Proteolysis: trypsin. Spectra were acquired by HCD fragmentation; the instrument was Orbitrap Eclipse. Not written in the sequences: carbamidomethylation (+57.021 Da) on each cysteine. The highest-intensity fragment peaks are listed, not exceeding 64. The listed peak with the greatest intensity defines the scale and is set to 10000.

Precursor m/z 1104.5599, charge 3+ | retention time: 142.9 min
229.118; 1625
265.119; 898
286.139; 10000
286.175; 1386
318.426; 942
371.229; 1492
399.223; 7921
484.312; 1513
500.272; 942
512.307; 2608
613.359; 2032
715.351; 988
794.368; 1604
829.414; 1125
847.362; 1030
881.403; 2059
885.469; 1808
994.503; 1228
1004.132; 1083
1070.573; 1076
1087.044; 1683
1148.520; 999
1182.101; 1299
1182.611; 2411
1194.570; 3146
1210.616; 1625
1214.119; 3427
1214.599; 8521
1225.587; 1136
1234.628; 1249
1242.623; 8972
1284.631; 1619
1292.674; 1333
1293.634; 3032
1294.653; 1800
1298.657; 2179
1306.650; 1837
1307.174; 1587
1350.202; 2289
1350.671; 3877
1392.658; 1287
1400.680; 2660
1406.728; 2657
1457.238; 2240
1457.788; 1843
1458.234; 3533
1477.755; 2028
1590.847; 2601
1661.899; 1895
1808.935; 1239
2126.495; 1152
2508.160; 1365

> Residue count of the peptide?
The peptide has 32 residues.

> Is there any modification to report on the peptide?
Yes. What should be reported: oxidation on M29.

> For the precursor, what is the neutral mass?
With 1.00728 as the proton mass, (m/z − 1.00728) × 3 = 3310.658 Da.

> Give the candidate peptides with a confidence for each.
DGLILTSQGPGTSFEFALAIVEALSGKEM(+15.99)ADK (prob. 0.99)

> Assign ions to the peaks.
b3 286.14; y24++ 1242.62; b4 399.22; y23++ 1214.12; y11 1194.57; y12 1293.63; y27++ 1400.68; y13 1406.73; b5 512.31; y15 1590.85; y28++ 1457.24; y8 881.40; b6 613.36; y14 1477.76; y16 1661.90; y25++ 1306.65; b9 885.47; int(VE) 229.12; b13-NH3 1210.62; y7 794.37; a5 484.31; a4 371.23; y17 1808.94; y9 994.50

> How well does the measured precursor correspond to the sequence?
Against the calculated m/z of 1104.5620, the error is -1.9 ppm.

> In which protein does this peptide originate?
protein deglycase (Park7, G3IEU2), residues 149 to 180.

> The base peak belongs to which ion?
The identity of the m/z 286.139 peak is b3: the first 3 residues (DGL), charge 1+.

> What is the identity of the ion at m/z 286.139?
The identity of the m/z 286.139 peak is b3: the first 3 residues (DGL), charge 1+.